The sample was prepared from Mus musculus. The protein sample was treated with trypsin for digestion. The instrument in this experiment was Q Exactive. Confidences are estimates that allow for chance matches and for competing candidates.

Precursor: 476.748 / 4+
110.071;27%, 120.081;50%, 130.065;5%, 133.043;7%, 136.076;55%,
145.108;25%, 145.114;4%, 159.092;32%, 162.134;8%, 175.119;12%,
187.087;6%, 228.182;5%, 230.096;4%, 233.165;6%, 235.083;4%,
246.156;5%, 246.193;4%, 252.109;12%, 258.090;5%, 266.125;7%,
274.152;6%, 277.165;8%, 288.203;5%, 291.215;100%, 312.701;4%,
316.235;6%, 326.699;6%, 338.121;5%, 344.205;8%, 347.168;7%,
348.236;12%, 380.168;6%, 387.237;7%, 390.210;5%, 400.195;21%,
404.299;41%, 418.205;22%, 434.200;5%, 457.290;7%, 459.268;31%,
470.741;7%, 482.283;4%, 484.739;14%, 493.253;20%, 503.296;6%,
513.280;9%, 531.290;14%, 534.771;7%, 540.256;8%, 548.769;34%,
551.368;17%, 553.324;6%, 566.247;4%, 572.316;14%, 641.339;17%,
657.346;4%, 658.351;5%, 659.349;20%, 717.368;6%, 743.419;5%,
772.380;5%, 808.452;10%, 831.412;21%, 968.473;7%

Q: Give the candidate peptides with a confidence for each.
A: [iTRAQ4plex]-EGSIWNHQPC[Carbamidomethyl]FLK[iTRAQ4plex] - 99%

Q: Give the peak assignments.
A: 110.07 (imm. H) | 120.08 (imm. F) | 133.04 (imm. C(cam)) | 145.11 (intact tag) | 159.09 (imm. W) | 230.10 (int(PC[Carbamidomethyl]-CO)) | 246.16 (a1) | 252.11 (int(NH)) | 258.09 (int(PC[Carbamidomethyl])) | 266.13 (int(HQ)) | 274.15 (b1) | 291.22 (y1) | 380.17 (int(NHQ)) | 390.21 (a3) | 400.20 (b3-H2O) | 404.30 (y2) | 418.21 (b3) | 484.74 (b7++) | 503.30 (a4) | 513.28 (b4-H2O) | 531.29 (b4) | 540.26 (b8-NH3++) | 548.77 (b8++) | 551.37 (y3) | 566.25 (int(WNHQ)) | 717.37 (b5) | 808.45 (y5) | 831.41 (b6) | 968.47 (b7)